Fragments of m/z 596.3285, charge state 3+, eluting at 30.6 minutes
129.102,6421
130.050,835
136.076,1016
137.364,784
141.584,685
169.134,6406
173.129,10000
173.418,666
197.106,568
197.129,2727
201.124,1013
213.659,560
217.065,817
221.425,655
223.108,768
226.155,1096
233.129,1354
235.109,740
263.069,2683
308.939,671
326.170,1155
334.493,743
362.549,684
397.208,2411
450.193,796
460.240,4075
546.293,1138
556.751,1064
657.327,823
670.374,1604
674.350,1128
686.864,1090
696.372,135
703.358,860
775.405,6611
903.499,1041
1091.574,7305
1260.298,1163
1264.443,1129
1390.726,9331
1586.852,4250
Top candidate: TVPVEAVTSKTSNIRAN 90%
Modifications: none; Precursor mass error: +2.9 ppm; Backbone bonds with an ion: 6 of 16; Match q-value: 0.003; From protein: Src substrate cortactin (CTTN, Q14247); Residues: 337-353; Organism: Homo sapiens
Ion assignments:
internal VP-CO 169.134
a2 173.129
internal VP 197.129
b2 201.124
internal PVE 326.170
internal PVEA 397.208
y10^2 546.293
y6-NH3 657.327
y6 674.350
y13-H2O^2 686.864
y7 775.405
y8 903.499
y10 1091.574
y13 1390.726
y15 1586.852

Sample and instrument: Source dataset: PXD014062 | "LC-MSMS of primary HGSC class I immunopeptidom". The sample is from Homo sapiens. Recorded for this sample: material: ovarian tumor tissue; clinical group: high-grade serous ovarian carcinoma; extract: MHC class I immunoprecipitated peptides (W6/32). There was no protease digestion in this experiment. Acquisition instrument: Q Exactive HF.